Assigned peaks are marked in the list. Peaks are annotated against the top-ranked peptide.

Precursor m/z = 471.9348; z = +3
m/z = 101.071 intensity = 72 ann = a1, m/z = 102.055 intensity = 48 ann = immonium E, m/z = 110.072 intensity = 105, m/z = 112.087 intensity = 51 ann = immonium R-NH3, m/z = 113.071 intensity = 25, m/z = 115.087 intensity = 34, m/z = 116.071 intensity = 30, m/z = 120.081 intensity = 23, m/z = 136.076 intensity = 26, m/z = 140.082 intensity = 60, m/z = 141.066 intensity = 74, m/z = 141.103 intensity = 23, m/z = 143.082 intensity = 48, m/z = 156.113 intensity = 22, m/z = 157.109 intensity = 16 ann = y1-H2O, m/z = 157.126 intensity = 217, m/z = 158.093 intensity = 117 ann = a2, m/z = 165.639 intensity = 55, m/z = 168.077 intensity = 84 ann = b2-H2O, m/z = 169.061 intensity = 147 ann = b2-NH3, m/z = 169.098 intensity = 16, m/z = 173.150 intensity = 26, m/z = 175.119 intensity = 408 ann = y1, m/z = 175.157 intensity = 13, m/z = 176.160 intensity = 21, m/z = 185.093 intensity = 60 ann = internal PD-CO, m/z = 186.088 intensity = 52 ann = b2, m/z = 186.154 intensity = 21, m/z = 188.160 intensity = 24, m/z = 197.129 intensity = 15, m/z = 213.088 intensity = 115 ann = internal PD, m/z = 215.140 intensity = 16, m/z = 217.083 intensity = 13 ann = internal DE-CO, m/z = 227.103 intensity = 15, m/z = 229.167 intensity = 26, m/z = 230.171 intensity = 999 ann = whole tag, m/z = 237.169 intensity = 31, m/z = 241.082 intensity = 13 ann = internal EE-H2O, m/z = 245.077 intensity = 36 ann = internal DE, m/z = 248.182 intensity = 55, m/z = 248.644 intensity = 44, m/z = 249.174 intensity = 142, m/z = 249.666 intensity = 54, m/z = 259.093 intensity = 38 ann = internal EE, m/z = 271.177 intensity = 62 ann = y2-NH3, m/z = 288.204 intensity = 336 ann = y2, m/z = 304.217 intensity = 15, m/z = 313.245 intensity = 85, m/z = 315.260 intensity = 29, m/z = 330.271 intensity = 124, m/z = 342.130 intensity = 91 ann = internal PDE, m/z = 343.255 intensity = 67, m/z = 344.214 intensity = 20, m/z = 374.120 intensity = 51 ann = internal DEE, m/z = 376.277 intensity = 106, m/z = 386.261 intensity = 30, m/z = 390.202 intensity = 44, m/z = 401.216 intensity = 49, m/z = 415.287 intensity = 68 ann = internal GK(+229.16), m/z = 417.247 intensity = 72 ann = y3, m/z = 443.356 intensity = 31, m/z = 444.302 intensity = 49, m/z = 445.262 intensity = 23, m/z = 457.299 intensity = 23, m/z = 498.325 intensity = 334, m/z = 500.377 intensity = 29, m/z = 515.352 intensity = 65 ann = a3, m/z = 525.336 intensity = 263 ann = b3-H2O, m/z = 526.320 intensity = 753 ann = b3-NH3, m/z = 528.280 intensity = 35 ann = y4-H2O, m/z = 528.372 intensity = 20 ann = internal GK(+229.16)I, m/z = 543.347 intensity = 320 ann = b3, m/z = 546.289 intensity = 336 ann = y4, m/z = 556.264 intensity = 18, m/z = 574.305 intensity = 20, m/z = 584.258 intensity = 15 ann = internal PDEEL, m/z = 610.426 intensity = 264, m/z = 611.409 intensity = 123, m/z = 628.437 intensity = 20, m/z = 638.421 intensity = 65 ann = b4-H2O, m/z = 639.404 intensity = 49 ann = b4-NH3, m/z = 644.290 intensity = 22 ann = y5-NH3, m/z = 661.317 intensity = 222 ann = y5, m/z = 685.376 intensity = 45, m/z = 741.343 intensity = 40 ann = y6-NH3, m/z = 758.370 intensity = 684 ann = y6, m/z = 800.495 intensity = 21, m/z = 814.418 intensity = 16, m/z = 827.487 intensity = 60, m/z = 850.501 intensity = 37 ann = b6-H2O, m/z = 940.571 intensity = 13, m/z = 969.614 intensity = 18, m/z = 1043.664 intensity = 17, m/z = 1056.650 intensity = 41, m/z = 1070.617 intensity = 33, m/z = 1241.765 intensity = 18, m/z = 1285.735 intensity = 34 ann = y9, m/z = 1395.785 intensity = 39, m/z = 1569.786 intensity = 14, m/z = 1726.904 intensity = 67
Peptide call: QGK(+229.16)IPDEELR
How sure: confident, 99%
Elemental formula: C58[13C]4H105N16[15N]O20
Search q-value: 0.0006
Measured neutral mass: 1412.783 Da

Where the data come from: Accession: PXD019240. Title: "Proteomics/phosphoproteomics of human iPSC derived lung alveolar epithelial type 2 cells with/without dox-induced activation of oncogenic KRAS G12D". Sample organism: Homo sapiens. The sample: strain: iPSC line with NKX2-1 GFP and SFTPC tdTomato reporters; material: iPSC-derived alveolar epithelial type 2 cells; genotype: doxycycline-inducible KRAS G12D in AAVS1; extract: whole proteome; tmt mix: doxycycline vs vehicle. Digest: trypsin. Instrument for these spectra: Q Exactive HF-X. The software merged each recognised isotope cluster into one peak at charge 1.